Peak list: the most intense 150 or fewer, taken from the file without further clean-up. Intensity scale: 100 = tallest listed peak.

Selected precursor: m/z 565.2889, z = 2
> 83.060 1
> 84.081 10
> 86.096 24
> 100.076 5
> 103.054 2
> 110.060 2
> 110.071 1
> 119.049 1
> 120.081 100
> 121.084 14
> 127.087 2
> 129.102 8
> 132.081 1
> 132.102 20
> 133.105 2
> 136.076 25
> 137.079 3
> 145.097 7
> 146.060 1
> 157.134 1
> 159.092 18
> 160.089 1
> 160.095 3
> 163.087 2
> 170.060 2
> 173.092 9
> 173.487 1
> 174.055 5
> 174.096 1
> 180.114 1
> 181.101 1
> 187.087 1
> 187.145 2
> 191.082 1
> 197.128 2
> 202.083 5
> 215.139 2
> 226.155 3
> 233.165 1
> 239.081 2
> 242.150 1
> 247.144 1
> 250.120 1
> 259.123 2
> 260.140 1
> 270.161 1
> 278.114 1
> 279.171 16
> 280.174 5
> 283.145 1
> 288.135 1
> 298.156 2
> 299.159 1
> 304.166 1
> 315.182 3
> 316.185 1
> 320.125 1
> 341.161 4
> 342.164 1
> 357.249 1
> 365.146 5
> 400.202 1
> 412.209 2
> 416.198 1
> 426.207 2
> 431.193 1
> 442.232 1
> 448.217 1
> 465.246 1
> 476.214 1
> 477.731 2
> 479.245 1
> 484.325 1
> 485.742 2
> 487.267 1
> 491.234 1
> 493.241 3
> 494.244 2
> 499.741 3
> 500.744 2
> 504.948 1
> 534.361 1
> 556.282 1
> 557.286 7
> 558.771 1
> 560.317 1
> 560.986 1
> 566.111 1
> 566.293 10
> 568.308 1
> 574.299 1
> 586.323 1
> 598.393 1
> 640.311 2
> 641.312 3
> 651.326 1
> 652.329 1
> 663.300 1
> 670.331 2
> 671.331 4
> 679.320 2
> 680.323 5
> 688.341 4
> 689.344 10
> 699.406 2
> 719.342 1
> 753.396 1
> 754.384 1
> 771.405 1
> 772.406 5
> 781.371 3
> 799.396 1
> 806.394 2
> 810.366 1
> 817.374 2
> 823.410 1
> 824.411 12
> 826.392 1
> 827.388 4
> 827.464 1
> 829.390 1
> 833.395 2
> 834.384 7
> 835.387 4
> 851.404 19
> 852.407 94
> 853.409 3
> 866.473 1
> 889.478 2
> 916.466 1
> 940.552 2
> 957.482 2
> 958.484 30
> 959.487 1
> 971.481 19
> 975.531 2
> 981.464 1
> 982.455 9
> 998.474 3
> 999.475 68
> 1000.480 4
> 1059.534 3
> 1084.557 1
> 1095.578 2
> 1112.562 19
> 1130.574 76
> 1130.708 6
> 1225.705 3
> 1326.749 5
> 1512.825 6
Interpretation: ATWKSNYFL
Match probability: 0.99
Next best: n/a
Chemical formula: C55H76N12O14 | Calculated monoisotopic mass: 1128.5604 Da | Error: +2.5 ppm | Backbone bonds with an ion: 7 of 8 | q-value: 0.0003
Assignments:
y1	132.102
y2	279.171
y3	442.232
y4	556.282
y6	771.405
y7	957.482
y7++	479.245
b2	173.092
b4	487.267
b5	574.299
b6	688.341
b7	851.404
b7++	426.207
b8	998.474
b8++	499.741
y6-H2O	753.396
y6-NH3	754.384
b3-H2O	341.161
b6-H2O	670.331
b7-H2O	833.395
b7-NH3	834.384
a2	145.097
a7	823.410
int. SNY	365.146
int. KSNY	493.241
Imm-K-NH3	84.081
Imm-L/I	86.096
Imm-F	120.081
Imm-Y	136.076
Imm-W	159.092
Imm-F iso1	121.084
y1 iso1	133.105
Imm-Y iso1	137.079
Imm-W iso1	160.095
b2 iso1	174.096
y2 iso1	280.174
b3-H2O iso1	342.164
int. KSNY iso1	494.244
b7-NH3 iso1	835.387

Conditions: Source organism: Homo sapiens. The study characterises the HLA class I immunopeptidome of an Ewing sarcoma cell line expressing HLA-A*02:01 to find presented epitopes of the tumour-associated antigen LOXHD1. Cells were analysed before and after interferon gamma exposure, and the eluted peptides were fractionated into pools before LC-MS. Sample details: run type: fraction series; strain: SK-N-MC expressing HLA-A*02:01; material: cells; health: Ewing sarcoma; treatment: untreated; extract: HLA class I peptides (bb7.2 immunoprecipitation); fraction: 7. No digest: the peptides were measured without adding a protease. Tandem mass spectra were obtained on Orbitrap Fusion.